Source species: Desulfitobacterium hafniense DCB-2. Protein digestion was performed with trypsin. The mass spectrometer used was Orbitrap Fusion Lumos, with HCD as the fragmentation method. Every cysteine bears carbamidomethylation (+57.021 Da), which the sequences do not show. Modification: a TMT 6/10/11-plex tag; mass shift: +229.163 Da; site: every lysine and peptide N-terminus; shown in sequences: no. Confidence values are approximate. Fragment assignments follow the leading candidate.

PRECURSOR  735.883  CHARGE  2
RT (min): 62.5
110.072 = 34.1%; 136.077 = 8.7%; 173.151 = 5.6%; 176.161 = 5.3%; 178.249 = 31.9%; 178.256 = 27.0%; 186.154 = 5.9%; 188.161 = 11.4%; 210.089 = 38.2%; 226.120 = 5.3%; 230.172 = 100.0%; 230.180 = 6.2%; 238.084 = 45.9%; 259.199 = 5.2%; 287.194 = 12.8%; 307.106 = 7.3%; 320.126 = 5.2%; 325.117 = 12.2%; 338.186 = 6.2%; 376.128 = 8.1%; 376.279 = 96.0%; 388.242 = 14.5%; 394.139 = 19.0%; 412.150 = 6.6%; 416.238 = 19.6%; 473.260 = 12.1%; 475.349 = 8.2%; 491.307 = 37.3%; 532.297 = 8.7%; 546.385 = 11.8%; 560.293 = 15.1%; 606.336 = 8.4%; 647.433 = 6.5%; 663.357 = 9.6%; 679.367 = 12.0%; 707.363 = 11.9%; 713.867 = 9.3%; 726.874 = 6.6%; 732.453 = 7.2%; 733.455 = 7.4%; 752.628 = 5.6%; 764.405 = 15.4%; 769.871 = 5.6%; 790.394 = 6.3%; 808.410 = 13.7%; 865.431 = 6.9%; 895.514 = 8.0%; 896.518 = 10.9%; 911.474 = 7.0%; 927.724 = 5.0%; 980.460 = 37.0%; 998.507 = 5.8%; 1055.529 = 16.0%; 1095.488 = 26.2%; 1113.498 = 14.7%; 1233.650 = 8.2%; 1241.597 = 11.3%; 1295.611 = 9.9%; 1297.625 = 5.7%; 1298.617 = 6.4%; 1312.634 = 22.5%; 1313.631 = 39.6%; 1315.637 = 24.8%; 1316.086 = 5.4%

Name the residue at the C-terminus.
Residue: lysine (K).

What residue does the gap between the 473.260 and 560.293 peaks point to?
The gap comes to 87.033. The residue that fits is serine (S), residue mass 87.032.

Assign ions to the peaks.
[(376.28, "y1 +K"), (491.31, "y2 +D"), (606.34, "y3 +D"), (663.36, "y4 +G"), (764.41, "y5 +T"), (911.47, "y6 +F"), (998.51, "y7 +S"), (1055.53, "y8 +G"), (287.19, "b1 +G"), (416.24, "b2 +E"), (473.26, "b3 +G"), (560.29, "b4 +S"), (707.36, "b5 +F"), (808.41, "b6 +T"), (865.43, "b7 +G"), (980.46, "b8 +D"), (1095.49, "b9 +D"), (790.39, "b6-H2O"), (259.20, "a1"), (388.24, "a2"), (532.30, "a4"), (679.37, "a5"), (726.87, "p-H2O++"), (230.17, "whole tag")]

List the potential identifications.
  GEGSFTGDDK: very high, 99%

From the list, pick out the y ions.
y1, y2, y3, y4, y5, y6, y7 and y8.

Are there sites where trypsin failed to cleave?
Zero.

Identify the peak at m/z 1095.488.
The peak at m/z 1095.488 belongs to b9, i.e. the first 9 residues (GEGSFTGDD), charge 1+.

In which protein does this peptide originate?
DUF2179 domain-containing protein (Dhaf_2267, B8FST7), residues 243 to 252.